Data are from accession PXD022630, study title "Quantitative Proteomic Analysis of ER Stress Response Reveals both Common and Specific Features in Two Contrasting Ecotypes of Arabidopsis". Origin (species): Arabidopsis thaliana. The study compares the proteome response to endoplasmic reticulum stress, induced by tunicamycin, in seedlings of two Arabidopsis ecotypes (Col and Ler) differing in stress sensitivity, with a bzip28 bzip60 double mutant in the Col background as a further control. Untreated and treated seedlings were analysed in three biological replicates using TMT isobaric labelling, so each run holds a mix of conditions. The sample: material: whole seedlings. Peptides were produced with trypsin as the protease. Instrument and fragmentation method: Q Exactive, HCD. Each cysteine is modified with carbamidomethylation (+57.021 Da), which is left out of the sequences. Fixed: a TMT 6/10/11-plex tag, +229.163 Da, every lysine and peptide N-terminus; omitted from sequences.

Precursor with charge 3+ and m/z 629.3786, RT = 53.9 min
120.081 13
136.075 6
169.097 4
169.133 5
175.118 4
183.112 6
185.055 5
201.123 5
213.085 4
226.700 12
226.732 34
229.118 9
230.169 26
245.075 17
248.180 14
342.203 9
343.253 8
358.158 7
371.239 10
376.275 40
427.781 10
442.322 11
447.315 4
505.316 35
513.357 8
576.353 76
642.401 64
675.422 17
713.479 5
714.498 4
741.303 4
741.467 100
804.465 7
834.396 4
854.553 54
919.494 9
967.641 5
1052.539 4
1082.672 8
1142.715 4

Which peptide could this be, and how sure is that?
LVAEVLLDEVAEK 0.99

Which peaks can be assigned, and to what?
EV-CO internal (201.123); EV internal (229.118); tag ion (230.169); DE internal (245.075); EVL internal (342.203); b1 (343.253); LDE internal (358.158); y1 (376.275); b2 (442.322); y2 (505.316); b3 (513.357); y3 (576.353); b4 (642.401); y4 (675.422); a5 (713.479); b5 (741.467); y5 (804.465); b6 (854.553); y6 (919.494); b7 (967.641); b8 (1082.672)

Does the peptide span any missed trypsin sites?
None present.

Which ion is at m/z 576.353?
The ion at m/z 576.353 is y3, corresponding to the last 3 residues (AEK), charge 1+.